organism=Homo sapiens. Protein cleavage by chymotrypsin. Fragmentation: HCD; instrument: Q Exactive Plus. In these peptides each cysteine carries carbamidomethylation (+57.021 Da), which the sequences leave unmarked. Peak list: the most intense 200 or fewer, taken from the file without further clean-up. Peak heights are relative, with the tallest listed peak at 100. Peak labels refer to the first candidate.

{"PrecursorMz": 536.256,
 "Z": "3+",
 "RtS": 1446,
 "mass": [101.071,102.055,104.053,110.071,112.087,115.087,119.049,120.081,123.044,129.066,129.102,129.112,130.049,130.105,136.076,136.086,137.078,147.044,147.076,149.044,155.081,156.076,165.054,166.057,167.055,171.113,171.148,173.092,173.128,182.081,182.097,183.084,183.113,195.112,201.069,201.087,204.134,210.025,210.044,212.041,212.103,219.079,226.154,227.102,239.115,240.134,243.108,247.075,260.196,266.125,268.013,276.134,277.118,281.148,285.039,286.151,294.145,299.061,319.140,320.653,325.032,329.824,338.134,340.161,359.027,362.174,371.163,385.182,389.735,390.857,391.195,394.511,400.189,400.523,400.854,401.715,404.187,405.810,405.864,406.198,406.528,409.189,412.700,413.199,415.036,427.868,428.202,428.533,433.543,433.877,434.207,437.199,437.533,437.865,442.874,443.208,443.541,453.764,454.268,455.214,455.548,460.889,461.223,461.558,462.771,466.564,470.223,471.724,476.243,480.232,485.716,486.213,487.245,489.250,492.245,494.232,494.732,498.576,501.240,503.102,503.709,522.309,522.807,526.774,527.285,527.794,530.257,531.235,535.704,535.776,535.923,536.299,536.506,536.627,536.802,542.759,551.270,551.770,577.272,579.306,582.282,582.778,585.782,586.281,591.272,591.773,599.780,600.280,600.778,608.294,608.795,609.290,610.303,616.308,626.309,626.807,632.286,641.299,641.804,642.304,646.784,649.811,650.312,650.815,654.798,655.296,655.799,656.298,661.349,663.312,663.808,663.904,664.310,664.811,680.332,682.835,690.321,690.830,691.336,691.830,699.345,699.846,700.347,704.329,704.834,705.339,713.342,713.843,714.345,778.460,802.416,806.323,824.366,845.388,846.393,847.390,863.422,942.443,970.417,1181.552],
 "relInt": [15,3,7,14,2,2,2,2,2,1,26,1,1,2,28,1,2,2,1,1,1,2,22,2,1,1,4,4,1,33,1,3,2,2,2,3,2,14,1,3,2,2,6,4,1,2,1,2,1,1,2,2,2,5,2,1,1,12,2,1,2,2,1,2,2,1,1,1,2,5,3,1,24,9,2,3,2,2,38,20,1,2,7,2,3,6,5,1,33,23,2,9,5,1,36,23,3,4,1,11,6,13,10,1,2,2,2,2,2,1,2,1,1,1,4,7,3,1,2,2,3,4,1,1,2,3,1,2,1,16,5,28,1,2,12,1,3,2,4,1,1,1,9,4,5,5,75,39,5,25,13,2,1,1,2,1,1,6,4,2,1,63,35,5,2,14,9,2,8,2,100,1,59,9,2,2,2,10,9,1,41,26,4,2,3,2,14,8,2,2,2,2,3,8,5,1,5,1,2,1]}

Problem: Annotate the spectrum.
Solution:
mz,ion
101.07,immonium Q
102.06,immonium E
104.05,immonium M
110.07,immonium H
112.09,immonium R-NH3
129.11,a1
136.08,immonium Y
137.08,immonium Y isotope
182.08,y1
183.08,y1 isotope
281.15,y2
286.15,b2
340.16,internal-PNQ
391.20,y3-H2O
400.19,b3
404.19,b6-NH3^2
412.70,b6^2
413.20,b6^2 isotope
485.72,b7-NH3^2
486.21,b7-NH3^2 isotope
494.23,b7^2
494.73,b7^2 isotope
530.26,precursor-H2O^3
531.24,b4
542.76,b8^2
599.78,b9^2
600.28,b9^2 isotope
600.78,b9^2 2nd isotope
654.80,b10-H2O^2
655.30,b10-NH3^2
655.80,b10-NH3^2 isotope
656.30,b10-NH3^2 2nd isotope
663.81,b10^2
664.31,b10^2 isotope
664.81,b10^2 2nd isotope
704.83,b11-NH3^2
705.34,b11-NH3^2 isotope
713.34,b11^2
713.84,b11^2 isotope
714.35,b11^2 2nd isotope

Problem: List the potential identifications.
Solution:
1. RENMHRYPNQVY, 99%

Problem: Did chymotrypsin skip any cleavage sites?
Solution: No site was missed.

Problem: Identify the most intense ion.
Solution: The ion at m/z 663.808 is b10^2, corresponding to the first 10 residues (RENMHRYPNQ), charge 2+.

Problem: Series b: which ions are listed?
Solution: b2, b3, b4, b6, b7, b8, b9, b10 and b11.